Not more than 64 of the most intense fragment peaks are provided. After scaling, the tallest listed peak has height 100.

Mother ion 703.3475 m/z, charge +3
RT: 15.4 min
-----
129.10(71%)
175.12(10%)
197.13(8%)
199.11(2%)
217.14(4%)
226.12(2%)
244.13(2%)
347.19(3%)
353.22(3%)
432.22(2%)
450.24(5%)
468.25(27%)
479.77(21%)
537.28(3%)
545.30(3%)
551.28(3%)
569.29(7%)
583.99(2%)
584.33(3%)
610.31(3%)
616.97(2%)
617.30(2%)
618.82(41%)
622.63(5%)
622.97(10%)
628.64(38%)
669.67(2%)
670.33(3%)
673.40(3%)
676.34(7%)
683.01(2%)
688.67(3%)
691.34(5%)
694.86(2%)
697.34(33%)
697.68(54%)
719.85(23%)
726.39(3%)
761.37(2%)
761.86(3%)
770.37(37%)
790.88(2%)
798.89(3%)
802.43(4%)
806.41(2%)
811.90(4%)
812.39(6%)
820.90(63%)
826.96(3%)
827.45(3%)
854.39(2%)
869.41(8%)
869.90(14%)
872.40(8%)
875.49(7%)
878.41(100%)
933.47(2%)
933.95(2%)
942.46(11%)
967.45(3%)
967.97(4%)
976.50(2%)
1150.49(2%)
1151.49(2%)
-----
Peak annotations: {"y1 +R": 175.12, "y3 +QE": 432.22, "y4 +L": 545.30, "y5 +K": 673.40, "y6 +E": 802.43, "y7(2+) +R": 479.77, "y8(2+) +D": 537.28, "y9(2+) +Y": 618.82, "y10(2+) +D": 676.34, "y11(2+) +S": 719.85, "y12(2+) +T": 770.37, "y13(2+) +T": 820.90, "y14(2+) +D": 878.41, "y15(2+) +K": 942.46, "y15(3+)": 628.64, "b3 +(-17.03)-QIK": 353.22, "b4 +D": 468.25, "b5 +T": 569.29, "b6 +T": 670.33, "b8 +SD": 872.40, "b10 +YD": 1150.49, "b16(2+)": 967.45, "y9-NH3(2+)": 610.31, "y12-H2O(2+)": 761.37, "y12-NH3(2+)": 761.86, "y13-H2O(2+)": 811.90, "y13-NH3(2+)": 812.39, "y14-H2O(2+)": 869.41, "y14-NH3(2+)": 869.90, "y15-NH3(2+)": 933.95, "b4-H2O": 450.24, "b5-H2O": 551.28, "b8-H2O": 854.39, "a2": 197.13, "precursor-H2O(3+)": 697.34, "precursor-NH3(3+)": 697.68, "int. KD": 244.13, "b10 isotope": 1151.49}
Ranking: {"(-17.03)-QIKDTTSDYDREKLQER": "99%"}
Modifications: cyclisation to pyroglutamate on the N-terminus; Backbone bonds with an ion: 14 of 16; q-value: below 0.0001; From protein: Chaperonin GroEL (groEL, B2UKV8); Protein positions: 351-367; Organism: Akkermansia muciniphila; Precursor neutral mass: 2107.021 Da; Order not shown by the fragments: Q1-I2, Q15-E16

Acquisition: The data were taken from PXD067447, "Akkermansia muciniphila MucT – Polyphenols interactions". The material is from Akkermansia muciniphila ATCC BAA-835. Recorded for this sample: strain: MucT (ATCC BAA-835); material: cells; medium: basal medium; treatment: vehicle control; time: 21 h. Digestion was done with trypsin. Mass spectrometer: Orbitrap Exploris 480. Fragmentation method: HCD.